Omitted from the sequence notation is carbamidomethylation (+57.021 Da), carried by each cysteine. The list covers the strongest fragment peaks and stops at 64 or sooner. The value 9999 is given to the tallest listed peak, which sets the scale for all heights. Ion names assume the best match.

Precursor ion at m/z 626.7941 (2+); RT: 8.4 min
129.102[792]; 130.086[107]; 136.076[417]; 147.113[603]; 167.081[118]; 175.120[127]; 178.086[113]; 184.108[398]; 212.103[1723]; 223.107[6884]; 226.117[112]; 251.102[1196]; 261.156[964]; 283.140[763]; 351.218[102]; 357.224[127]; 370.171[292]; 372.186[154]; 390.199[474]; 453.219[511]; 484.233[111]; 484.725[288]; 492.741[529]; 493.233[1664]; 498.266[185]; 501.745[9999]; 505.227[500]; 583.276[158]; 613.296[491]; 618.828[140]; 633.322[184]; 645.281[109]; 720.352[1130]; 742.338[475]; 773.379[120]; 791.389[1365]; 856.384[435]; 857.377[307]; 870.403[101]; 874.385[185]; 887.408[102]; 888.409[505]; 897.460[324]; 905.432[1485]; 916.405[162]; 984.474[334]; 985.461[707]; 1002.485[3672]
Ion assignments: 129.102 [y1-H2O+], 130.086 [y1-NH3+], 136.076 [immonium Y], 147.113 [y1+], 184.108 [internal PN-CO], 212.103 [internal PN], 223.107 [a2+], 251.102 [b2+], 261.156 [y2+], 283.140 [internal PNA], 370.171 [internal PNAS], 372.186 [y3-H2O+], 390.199 [y3+], 453.219 [y8++], 492.741 [y9-H2O++], 493.233 [y9-NH3++], 498.266 [internal PNASK], 501.745 [y9++], 505.227 [y4+], 583.276 [y10++], 613.296 [internal PNASKD], 633.322 [y5+], 720.352 [y6+], 773.379 [y7-H2O+], 791.389 [y7+], 888.409 [y8-NH3+], 905.432 [y8+], 984.474 [y9-H2O+], 985.461 [y9-NH3+], 1002.485 [y9+]
Best match: SYPNASKDENK
Reliability: 0.99
Modified residues: none; Calculated monoisotopic mass: 1251.5731 Da; Precursor mass error: +0.4 ppm; Cleavages seen: 10 of 10; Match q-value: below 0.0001; Protein: Inosine-5'-monophosphate dehydrogenase (A0A7M7T9R4); Order taken from the database: none

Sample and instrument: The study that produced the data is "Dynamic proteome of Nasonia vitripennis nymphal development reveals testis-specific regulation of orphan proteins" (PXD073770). Material from Nasonia vitripennis was analysed. The protease used was trypsin. The instrument used was Q Exactive HF.